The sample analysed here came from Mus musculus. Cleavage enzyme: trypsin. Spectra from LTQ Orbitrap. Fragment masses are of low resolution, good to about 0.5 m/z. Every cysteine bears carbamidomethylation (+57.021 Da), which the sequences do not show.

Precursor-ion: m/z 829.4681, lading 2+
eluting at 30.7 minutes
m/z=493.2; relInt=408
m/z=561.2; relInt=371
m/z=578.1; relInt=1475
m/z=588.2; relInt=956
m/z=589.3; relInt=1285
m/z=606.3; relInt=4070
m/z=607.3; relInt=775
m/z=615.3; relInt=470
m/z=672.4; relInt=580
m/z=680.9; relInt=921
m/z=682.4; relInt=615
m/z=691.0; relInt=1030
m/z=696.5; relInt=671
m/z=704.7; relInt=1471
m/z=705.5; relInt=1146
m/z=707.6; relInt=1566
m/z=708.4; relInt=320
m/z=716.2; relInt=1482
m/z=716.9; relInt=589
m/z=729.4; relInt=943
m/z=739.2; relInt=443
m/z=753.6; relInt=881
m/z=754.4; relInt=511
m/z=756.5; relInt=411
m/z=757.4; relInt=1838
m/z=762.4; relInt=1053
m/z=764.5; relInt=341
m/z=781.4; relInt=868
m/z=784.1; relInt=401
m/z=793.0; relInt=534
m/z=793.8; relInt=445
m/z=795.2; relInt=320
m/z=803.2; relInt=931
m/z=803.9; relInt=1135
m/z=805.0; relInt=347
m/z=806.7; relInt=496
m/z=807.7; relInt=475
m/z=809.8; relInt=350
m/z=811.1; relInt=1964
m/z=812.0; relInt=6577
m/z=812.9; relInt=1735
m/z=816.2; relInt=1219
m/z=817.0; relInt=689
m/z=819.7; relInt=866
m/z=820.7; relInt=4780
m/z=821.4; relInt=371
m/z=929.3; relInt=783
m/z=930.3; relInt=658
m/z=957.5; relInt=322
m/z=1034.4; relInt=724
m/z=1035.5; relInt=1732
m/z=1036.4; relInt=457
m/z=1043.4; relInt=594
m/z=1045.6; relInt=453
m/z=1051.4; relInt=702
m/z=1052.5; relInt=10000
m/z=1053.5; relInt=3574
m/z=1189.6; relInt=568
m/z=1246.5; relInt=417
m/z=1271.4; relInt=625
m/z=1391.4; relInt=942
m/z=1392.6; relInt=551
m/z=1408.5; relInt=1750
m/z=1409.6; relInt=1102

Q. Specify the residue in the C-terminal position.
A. K, that is, lysine.

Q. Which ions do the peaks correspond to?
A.
615.3	y5
729.4	y6
1052.5	y9
1189.6	y10
1246.5	y11
680.9	y12++
716.2	y13++
606.3	b6
816.2	b8
929.3	b9
1043.4	b10
1408.5	b13
753.6	b14++
1035.5	y9-NH3
588.2	b6-H2O
589.3	b6-NH3
578.1	a6
820.7	precursor-H2O++
607.3	b6 iso1
817.0	b8 iso1
1036.4	y9-NH3 iso1
1053.5	y9 iso1
1409.6	b13 iso1

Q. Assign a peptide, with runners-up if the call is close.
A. {"LLANGHPILNNNHPK[+6.0201]": "99%"}

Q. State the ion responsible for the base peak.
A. Peak at m/z 1052.5, assigned y9: the last 9 residues (PILNNNHPK), charge 1+.

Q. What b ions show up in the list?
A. b6, b8, b9, b10, b13 and b14.